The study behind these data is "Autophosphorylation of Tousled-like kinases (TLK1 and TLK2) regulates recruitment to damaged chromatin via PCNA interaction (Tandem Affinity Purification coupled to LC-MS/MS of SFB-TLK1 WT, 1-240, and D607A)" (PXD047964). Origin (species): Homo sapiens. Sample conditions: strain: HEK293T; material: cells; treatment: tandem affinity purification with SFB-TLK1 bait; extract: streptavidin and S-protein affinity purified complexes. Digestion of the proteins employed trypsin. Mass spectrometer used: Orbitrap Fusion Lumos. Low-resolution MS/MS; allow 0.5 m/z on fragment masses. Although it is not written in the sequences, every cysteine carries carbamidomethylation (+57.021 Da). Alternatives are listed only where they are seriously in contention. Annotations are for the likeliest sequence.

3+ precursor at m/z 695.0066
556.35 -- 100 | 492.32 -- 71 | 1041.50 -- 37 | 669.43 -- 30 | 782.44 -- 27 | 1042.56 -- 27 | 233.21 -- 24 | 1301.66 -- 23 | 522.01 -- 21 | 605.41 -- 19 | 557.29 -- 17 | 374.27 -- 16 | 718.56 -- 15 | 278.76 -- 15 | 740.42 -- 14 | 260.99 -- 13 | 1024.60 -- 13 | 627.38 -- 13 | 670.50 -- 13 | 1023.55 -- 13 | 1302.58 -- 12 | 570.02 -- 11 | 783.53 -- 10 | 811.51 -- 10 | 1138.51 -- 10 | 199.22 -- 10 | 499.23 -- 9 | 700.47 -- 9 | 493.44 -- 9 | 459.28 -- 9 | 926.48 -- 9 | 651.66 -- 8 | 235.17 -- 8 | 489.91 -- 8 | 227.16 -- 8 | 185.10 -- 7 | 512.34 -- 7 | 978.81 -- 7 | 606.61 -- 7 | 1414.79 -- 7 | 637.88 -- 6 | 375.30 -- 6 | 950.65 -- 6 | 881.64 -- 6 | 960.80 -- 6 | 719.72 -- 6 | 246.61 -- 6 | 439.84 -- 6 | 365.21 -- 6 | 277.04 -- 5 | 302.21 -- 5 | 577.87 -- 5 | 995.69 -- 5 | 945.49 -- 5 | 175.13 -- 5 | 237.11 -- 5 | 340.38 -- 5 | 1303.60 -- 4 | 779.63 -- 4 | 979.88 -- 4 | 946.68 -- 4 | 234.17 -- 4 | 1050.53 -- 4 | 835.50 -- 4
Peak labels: 556.35 is y4, 1041.50 is b9, 669.43 is y5, 782.44 is y6, 1301.66 is b11, 522.01 is y8++, 557.29 is y4 isotope, 278.76 is y4++, 740.42 is b6, 627.38 is b5, 670.50 is y5 isotope, 1023.55 is b9-H2O, 1302.58 is b11 isotope, 570.02 is b10++, 783.53 is y6 isotope, 811.51 is b7, 1138.51 is b10, 499.23 is b4, 459.28 is y3, 926.48 is b8, 651.66 is b11++, 235.17 is a2, 512.34 is b9-H2O++, 1414.79 is b12, 881.64 is b15++, 945.49 is y7, 175.13 is y1
Hits:
  FDVHQLAN(+0.98)DPYLLPHM(+15.99)R, highly likely
PTMs: deamidation on N8 and oxidation on M16; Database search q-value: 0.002; Organism: Homo sapiens